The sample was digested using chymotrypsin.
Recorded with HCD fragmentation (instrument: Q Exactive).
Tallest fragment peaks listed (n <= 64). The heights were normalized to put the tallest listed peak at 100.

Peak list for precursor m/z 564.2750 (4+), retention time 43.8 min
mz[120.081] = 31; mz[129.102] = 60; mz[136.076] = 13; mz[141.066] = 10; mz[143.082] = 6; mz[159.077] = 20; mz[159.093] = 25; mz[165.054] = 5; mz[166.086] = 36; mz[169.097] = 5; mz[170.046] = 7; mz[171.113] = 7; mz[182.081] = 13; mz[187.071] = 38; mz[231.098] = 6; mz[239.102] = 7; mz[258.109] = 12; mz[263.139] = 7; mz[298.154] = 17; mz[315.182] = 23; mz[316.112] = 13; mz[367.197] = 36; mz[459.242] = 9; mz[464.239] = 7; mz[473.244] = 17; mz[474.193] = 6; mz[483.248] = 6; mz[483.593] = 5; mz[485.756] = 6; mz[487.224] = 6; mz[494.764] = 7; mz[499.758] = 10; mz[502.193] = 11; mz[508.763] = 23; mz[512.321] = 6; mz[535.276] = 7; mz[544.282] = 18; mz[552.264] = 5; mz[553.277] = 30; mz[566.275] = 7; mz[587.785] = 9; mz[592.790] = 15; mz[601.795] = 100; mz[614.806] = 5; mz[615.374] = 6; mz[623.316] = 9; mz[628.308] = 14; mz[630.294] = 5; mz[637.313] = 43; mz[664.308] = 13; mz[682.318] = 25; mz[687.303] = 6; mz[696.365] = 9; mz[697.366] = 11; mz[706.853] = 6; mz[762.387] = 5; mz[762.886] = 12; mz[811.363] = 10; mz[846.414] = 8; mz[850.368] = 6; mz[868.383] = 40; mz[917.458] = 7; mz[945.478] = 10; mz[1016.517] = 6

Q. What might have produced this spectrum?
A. EKRMATEVAADALGEEWKGY
Conf.: 98%
Not ruled out: n/a

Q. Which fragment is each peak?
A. 136.076 is imm Y, 143.082 is AA internal, 159.077 is AD-CO internal, 159.093 is imm W, 171.113 is VA internal, 182.081 is y1+, 187.071 is AD internal, 231.098 is TE internal, 239.102 is y2+, 258.109 is AAD internal, 315.182 is WK internal, 316.112 is GEE internal, 367.197 is y3+, 464.239 is b8-H2O++, 473.244 is b8++, 499.758 is b9-H2O++, 502.193 is GEEW internal, 508.763 is b9++, 535.276 is b10-H2O++, 544.282 is b10++, 553.277 is y4+, 592.790 is b11-H2O++, 601.795 is b11++, 628.308 is b12-H2O++, 637.313 is b12++, 664.308 is y5-H2O+, 682.318 is y5+, 811.363 is y6+, 846.414 is b7+, 850.368 is y7-H2O+, 868.383 is y7+, 945.478 is b8+, 1016.517 is b9+

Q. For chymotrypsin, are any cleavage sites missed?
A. Cleavage did not occur after L13 and W17; the total is 2.